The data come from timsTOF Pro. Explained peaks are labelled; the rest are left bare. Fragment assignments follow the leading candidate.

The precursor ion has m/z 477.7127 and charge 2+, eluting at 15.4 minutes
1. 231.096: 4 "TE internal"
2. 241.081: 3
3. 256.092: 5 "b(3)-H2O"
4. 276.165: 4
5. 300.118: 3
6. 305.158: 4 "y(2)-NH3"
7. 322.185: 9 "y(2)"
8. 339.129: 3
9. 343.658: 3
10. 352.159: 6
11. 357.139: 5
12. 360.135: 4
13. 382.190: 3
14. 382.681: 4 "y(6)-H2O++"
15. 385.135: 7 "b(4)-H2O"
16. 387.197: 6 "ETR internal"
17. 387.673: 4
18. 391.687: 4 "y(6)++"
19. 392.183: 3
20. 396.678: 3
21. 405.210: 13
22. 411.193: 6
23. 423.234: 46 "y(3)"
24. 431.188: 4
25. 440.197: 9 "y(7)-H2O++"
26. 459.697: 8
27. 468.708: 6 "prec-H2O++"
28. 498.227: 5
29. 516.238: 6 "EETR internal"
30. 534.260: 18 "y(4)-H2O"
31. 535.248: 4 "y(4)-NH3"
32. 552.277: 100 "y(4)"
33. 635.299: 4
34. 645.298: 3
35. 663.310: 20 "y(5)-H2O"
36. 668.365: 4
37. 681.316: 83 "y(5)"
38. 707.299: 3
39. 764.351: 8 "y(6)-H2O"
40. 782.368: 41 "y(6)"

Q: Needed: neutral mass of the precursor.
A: Applying (m/z − 1.00728) × 2 yields 953.411 Da.

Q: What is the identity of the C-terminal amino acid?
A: Phenylalanine [F].

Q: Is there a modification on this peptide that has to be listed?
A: The answer is no.

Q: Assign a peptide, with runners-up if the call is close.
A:
- GDTEETRF 0.99